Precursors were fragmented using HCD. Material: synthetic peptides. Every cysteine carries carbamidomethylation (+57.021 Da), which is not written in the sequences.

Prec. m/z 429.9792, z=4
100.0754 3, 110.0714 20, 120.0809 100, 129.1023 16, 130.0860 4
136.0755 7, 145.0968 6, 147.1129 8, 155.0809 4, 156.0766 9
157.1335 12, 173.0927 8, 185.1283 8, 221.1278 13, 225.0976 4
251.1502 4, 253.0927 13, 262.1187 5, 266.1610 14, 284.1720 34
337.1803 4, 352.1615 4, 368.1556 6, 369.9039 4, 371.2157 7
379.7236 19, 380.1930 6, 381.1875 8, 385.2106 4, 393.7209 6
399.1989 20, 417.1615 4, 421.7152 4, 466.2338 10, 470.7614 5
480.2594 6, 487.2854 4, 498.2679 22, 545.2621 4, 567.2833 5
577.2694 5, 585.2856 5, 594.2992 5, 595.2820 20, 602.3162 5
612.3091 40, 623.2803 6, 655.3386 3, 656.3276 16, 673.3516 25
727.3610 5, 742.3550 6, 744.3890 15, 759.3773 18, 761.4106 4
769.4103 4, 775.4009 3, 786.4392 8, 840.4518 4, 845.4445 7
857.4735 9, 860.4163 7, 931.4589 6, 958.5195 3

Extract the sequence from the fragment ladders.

A neutral mass of 1715.888 Da follows from the precursor at m/z 429.9792 with charge 4+.

The y ions, taken from the C-terminus, build up from water plus a proton (19.018):
y1 147.1129: +128.0951 = K
y2 284.1720: +137.0591 = H
y3 399.1989: +115.0269 = D
y4 498.2679: +99.0690 = V
y5 612.3091: +114.0412 = N
y6 759.3773: +147.0682 = F
y7 860.4163: +101.0390 = T
y8 931.4589: +71.0426 = A
MH+ exceeds the last y ion by 785.44, corresponding to a gap of unknown composition

b series, N-terminal end first, starting from the mass of a proton (1.007):
b(n) 487.2854: +486.2781 = a gap of unknown composition
b(n) 602.3162: +115.0308 = D
b(n) 673.3516: +71.0354 = A
b(n) 786.4392: +113.0876 = L/I
b(n) 857.4735: +71.0343 = A
b(n) 958.5195: +101.0460 = T

Together the steps give <486.2781>DALATFNVDHK, with each open stretch written as its mass. I and L are not distinguished.

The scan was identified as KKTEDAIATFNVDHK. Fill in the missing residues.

- KKTE: calculated 486.280, observed 486.2781
Total: 1715.884 Da calculated, 1715.888 Da from the precursor.

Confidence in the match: very high
Assigned peaks: 110.0714 is immonium H, 120.0809 is immonium F, 129.1023 is b2²⁺, 130.0860 is y1-NH3, 145.0968 is internal-AT-CO, 147.1129 is y1, 155.0809 is internal-AT-H2O, 157.1335 is internal-AI-CO, 173.0927 is internal-AT, 185.1283 is internal-AI, 225.0976 is internal-DH-CO, 253.0927 is internal-DH, 262.1187 is internal-FN, 266.1610 is y2-H2O, 284.1720 is y2, 337.1803 is b6²⁺, 352.1615 is internal-VDH, 380.1930 is y6²⁺, 381.1875 is y3-H2O, 385.2106 is b7-NH3²⁺, 393.7209 is b7²⁺, 399.1989 is y3, 417.1615 is internal-TEDA, 421.7152 is y7-H2O²⁺, 466.2338 is y8²⁺, 470.7614 is b9-H2O²⁺, 480.2594 is y4-H2O, 487.2854 is b4, 498.2679 is y4, 585.2856 is b5-NH3, 594.2992 is y5-H2O, 595.2820 is y5-NH3, 602.3162 is b5, 612.3091 is y5, 655.3386 is b6-H2O, 656.3276 is b6-NH3, 673.3516 is b6, 742.3550 is y6-NH3, 759.3773 is y6, 769.4103 is b7-NH3, 786.4392 is b7, 840.4518 is b8-NH3, 857.4735 is b8, 860.4163 is y7, 931.4589 is y8, 958.5195 is b9